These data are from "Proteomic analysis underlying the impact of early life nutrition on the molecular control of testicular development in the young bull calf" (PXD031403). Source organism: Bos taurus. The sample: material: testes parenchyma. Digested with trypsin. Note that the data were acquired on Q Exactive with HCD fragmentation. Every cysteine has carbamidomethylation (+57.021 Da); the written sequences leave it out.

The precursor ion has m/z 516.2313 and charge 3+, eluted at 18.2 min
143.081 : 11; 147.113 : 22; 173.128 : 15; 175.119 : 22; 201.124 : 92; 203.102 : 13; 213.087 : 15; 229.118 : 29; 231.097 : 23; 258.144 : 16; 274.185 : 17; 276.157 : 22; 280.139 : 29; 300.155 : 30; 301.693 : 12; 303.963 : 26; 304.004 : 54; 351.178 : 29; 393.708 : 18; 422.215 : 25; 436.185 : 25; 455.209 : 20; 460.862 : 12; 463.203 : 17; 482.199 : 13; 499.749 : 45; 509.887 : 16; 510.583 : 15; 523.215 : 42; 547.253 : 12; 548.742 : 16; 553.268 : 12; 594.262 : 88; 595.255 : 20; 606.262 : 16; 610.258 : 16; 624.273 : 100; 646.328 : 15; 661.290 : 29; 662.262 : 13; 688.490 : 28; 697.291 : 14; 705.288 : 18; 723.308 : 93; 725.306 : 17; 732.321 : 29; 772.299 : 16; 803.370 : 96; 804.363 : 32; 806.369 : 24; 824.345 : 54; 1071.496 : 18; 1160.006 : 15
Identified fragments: 143.081 (b2) | 147.113 (y1) | 173.128 (internal VT-CO) | 201.124 (internal VT) | 203.102 (internal TE-CO) | 213.087 (internal TE-H2O) | 231.097 (internal TE) | 258.144 (y2-H2O) | 276.157 (y2) | 280.139 (b3) | 351.178 (b4) | 422.215 (b5) | 436.185 (y3) | 523.215 (y4) | 547.253 (b12-H2O 2+) | 594.262 (y5) | 606.262 (b7-H2O) | 624.273 (b7) | 705.288 (y6-H2O) | 723.308 (y6) | 806.369 (b9-H2O) | 824.345 (y7)
Match: AAHAASDVTEASCEK, almost certain
PTMs: only the fixed ones | Formula: C61H99N19O26S | Calculated monoisotopic mass: 1545.6729 Da | Precursor mass error: -0.6 ppm | Intensity explained: 52% | Bonds covered: 12 of 14 | From protein: Proline rich coiled-coil 2B (PRRC2B, A0AAA9RT60)